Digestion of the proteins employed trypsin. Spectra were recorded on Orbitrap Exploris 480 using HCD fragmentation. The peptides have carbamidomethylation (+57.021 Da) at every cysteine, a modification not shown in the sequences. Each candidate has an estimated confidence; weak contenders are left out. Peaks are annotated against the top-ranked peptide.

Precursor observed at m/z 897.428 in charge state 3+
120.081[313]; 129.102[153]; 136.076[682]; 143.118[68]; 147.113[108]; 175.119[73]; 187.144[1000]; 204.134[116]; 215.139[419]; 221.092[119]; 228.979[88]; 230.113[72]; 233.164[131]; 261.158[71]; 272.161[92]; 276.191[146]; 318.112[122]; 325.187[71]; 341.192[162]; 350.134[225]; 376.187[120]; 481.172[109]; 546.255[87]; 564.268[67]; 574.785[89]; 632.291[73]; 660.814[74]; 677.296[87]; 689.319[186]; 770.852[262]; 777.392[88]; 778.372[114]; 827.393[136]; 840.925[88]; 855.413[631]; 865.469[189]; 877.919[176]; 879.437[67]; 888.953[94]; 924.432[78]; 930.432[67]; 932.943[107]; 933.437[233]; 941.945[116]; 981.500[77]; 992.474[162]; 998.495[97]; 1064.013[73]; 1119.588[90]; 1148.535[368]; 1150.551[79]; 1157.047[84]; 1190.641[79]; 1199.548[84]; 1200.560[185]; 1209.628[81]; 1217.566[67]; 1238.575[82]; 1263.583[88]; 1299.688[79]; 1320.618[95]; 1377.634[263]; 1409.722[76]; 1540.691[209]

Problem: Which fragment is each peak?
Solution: 147.113 y1 +K, 204.134 y2 +G, 341.192 y3 +H, 855.413 y8, 992.474 y9 +H, 574.785 y11++ +GV, 1263.583 y12 +D, 632.291 y12++, 1320.618 y13 +G, 660.814 y13++, 1377.634 y14 +G, 689.319 y14++, 1540.691 y15 +Y, 770.852 y15++, 827.393 y16++ +L, 877.919 y17++ +T, 941.945 y18++ +Q, 998.495 y19++ +I, 1064.013 y20++ +M, 1157.047 y22++ +GE, 1238.575 y23++ +Y, 215.139 b2 +TL, 564.268 b5 +YGE, 129.102 y1-H2O, 932.943 y18-H2O++, 933.437 y18-NH3++, 1148.535 y22-NH3++, 546.255 b5-H2O, 677.296 b6-H2O, 187.144 a2, 221.092 int YG, 230.113 int QT, 318.112 int GEM, 350.134 int YGE, 481.172 int YGEM, 136.076 immonium Y

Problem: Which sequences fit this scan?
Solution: TLYGEMIQTLYGGDGVHPMQSAHGK (confidence 99%)